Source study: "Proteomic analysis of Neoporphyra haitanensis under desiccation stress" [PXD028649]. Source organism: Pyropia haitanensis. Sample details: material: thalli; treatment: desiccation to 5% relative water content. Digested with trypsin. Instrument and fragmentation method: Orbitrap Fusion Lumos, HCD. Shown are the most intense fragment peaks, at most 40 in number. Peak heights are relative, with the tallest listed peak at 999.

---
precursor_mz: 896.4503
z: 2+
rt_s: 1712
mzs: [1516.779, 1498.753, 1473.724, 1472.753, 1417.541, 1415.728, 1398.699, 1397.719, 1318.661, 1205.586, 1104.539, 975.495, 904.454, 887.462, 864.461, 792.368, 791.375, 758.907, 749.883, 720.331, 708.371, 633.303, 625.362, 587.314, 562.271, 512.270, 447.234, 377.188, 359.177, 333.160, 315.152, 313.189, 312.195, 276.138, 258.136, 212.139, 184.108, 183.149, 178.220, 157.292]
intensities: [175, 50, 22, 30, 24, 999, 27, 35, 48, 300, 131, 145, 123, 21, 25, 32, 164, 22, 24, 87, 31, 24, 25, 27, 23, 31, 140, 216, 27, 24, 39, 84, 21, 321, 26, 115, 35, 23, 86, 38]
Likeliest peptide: M[Oxidation]KTPITEAIASADSQGR (confidence 99%)
Intensity explained: 88%
Bond coverage: 12 of 16
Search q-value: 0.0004
Order not fixed by the main ion series: M1-K2, S14-R17
Assignments: 212.139 (b2-CH4SO), 276.138 (b2), 312.195 (TPI internal), 313.189 (b3-CH4SO), 359.177 (b3-H2O), 377.188 (b3), 447.234 (y4), 562.271 (y5), 625.362 (PITEAI internal), 633.303 (y6), 708.371 (y14++), 720.331 (y7), 749.883 (y15-H2O++), 791.375 (y8), 864.461 (p-CH4SO++), 887.462 (p-H2O++), 904.454 (y9), 975.495 (y10), 1104.539 (y11), 1205.586 (y12), 1318.661 (y13), 1397.719 (y14-H2O), 1398.699 (y14-NH3), 1415.728 (y14), 1498.753 (y15-H2O), 1516.779 (y15)